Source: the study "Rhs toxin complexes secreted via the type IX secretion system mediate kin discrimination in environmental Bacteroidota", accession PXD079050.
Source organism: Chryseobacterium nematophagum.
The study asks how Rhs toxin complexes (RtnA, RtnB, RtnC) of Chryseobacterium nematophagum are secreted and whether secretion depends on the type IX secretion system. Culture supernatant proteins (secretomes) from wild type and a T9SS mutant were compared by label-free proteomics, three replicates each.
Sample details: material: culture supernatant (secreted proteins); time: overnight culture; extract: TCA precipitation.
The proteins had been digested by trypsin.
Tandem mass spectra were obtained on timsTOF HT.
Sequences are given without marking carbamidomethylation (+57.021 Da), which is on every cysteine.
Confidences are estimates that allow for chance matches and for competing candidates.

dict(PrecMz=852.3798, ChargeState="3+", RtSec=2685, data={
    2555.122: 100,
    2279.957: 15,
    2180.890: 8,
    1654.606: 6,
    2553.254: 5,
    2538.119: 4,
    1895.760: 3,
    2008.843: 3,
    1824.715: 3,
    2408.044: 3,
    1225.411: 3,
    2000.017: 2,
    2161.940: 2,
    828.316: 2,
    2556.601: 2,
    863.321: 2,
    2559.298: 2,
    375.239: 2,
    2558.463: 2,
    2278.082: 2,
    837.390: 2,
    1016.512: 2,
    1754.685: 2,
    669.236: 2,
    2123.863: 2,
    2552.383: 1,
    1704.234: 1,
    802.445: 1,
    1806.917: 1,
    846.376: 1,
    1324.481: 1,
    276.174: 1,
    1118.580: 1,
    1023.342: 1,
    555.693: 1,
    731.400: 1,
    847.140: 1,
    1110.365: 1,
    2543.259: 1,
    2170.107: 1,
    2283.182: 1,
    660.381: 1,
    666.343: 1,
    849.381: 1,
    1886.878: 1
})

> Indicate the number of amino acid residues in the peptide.
It contains 23 residues.

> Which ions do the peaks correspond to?
669.24: y5; 863.32: y7 +GH; 1023.34: y8 +C; 1110.37: y9 +S; 555.69: y9++; 1225.41: y10 +D; 1324.48: y11 +V; 1654.61: y14 +GCL; 1824.72: y16 +AV; 1895.76: y17 +A; 2008.84: y18 +L; 2123.86: y19 +D; 2180.89: y20 +G; 2279.96: y21 +V; 2408.04: y22 +K; 276.17: b2 +FK; 375.24: b3 +V; 660.38: b6 +GDL; 731.40: b7 +A; 802.45: b8 +A; 1118.58: b11 +VGC; 1886.88: b18; 2161.94: b20 +CD; 846.38: parent-H2O+++; 2555.12: parent

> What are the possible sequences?
1. FKVGDLAAVGCLVDSCGHCDSCK, 0.99

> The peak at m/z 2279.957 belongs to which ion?
Ion: y21. m/z: 2279.957. Corresponds to the last 21 residues (VGDLAAVGCLVDSCGHCDSCK), charge 1+.

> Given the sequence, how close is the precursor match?
The deviation from the calculated m/z of 852.3764 is +4.0 ppm.